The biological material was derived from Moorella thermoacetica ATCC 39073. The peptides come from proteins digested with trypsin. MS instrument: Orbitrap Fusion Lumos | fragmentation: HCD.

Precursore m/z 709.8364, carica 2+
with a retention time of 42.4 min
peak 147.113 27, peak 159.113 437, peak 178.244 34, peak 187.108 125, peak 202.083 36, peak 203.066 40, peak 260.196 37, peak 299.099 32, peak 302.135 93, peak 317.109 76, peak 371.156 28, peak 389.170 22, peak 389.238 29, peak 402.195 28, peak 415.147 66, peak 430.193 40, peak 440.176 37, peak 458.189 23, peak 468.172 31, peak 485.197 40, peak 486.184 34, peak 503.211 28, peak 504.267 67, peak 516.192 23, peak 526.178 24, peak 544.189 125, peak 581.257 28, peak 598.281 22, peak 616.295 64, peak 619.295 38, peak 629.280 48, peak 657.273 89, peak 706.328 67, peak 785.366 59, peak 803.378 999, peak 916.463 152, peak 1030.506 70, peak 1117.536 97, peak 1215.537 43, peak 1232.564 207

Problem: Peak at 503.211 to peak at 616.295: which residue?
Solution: The step is 113.084; leucine or isoleucine (L/I) has residue mass 113.084 and matches it.

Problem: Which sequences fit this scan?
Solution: SVDSNLPSDDELK, probability 0.99

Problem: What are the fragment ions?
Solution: y1 = 147.113 | a2 = 159.113 | b2 = 187.108 | internal SN = 202.083 | internal DS = 203.066 | y2 = 260.196 | internal DSN-H2O = 299.099 | b3 = 302.135 | internal DSN = 317.109 | b4-H2O = 371.156 | b4 = 389.170 | y3 = 389.238 | y7++ = 402.195 | internal PSDD = 415.147 | internal DSNL = 430.193 | b5-H2O = 485.197 | b5-NH3 = 486.184 | b5 = 503.211 | y4 = 504.267 | internal PSDDE = 544.189 | b6-H2O = 598.281 | b6 = 616.295 | y5 = 619.295 | internal PSDDEL = 657.273 | y6 = 706.328 | y7-H2O = 785.366 | y7 = 803.378 | y8 = 916.463 | y9 = 1030.506 | y10 = 1117.536 | y11-NH3 = 1215.537 | y11 = 1232.564

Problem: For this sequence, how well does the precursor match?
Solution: Against the calculated m/z of 709.8359, the error is +0.7 ppm.